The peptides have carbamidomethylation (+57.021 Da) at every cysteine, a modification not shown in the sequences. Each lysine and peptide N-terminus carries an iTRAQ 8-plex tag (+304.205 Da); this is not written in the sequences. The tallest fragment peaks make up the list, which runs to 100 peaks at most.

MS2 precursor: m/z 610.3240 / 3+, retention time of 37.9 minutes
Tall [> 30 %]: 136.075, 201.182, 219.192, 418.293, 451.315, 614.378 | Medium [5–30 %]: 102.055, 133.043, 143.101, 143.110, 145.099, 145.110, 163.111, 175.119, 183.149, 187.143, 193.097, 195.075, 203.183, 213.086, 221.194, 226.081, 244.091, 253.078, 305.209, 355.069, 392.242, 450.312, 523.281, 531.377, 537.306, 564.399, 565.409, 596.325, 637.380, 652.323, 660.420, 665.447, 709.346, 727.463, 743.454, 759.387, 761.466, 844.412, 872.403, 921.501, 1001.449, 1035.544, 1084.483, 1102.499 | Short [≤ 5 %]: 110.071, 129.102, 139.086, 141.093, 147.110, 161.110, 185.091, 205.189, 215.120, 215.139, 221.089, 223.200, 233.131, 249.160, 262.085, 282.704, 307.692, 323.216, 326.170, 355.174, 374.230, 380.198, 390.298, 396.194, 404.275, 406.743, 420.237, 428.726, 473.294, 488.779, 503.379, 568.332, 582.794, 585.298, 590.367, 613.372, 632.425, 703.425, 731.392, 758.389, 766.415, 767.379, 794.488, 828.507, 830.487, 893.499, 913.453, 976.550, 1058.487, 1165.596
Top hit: SMEGYETLYK
Match probability: 0.99
Modifications: only the fixed ones
Calculated monoisotopic mass: 1827.9538 Da
Error: -2.0 ppm
Share of listed intensity explained: 39%
Bonds covered: 9 of 9
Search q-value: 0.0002
Stretches of unproven order: none
Fragment ions: {"imm. E": 102.055, "imm. Y": 136.075, "cleaved tag": 305.209, "y2++": 307.692, "b1": 392.242, "y1": 451.315, "b2": 523.281, "y2": 614.378, "b3": 652.323, "b4": 709.346, "y3": 727.463, "y4": 828.507, "a5": 844.412, "b5": 872.403, "b6": 1001.449, "b7-H2O": 1084.483, "b7": 1102.499}
Apparently also in the isolation window: ILETCNETIK (3+), giving b2 531.377, y2 564.399, b3 660.420, y3 665.447, b4 761.466, y4 794.488, b5 921.501, b6 1035.544

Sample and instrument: Taxon: Penaeus vannamei. Conditions of this sample: material: hepatopancreas; treatment: white spot syndrome virus infection; time: 12 h post infection. The peptides come from proteins digested with trypsin. For these measurements the instrument was Q Exactive HF.